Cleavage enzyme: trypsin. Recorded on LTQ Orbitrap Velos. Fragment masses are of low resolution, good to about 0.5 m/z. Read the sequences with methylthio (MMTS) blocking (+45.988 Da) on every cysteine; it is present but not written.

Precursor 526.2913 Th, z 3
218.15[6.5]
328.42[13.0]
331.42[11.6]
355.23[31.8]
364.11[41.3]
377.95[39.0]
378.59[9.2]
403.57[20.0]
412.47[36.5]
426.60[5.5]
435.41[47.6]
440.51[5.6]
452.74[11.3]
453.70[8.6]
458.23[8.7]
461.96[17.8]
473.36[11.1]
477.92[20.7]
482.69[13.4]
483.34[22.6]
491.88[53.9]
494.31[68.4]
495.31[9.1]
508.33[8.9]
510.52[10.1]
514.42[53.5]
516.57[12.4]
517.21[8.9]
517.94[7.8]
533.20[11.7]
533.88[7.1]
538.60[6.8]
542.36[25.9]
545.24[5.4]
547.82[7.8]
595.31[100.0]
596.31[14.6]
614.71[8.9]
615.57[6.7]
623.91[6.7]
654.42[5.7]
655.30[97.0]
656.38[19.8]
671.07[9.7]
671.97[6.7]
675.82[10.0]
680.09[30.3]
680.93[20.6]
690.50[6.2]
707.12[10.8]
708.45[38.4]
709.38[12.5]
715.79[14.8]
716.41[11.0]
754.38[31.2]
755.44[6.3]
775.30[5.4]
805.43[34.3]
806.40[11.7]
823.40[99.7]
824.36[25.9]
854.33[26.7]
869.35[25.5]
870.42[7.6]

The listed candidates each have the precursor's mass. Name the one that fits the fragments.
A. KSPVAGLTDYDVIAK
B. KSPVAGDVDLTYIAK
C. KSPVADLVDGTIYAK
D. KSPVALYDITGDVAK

Answer B: KSPVAGDVDLTYIAK. A count of matched b and y ions gives 17 for A, 22 for B, 11 for C and 10 for D.

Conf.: 99%
Fragment ions: y2 218.15; b7^2+ 328.42; b8^2+ 377.95; y7^2+ 412.47; b9^2+ 435.41; y8^2+ 461.96; b10-H2O^2+ 482.69; b10^2+ 491.88; y4 494.31; y4 iso1 495.31; b11^2+ 542.36; y10^2+ 547.82; y5 595.31; y5 iso1 596.31; b7 655.30; b7 iso1 656.38; b13^2+ 680.09; y6 708.45; y6 iso1 709.38; b14^2+ or y14-H2O^2+ 715.79; b8 754.38; b8 iso1 755.44; y7 823.40; y7 iso1 824.36; b9 869.35; b9 iso1 870.42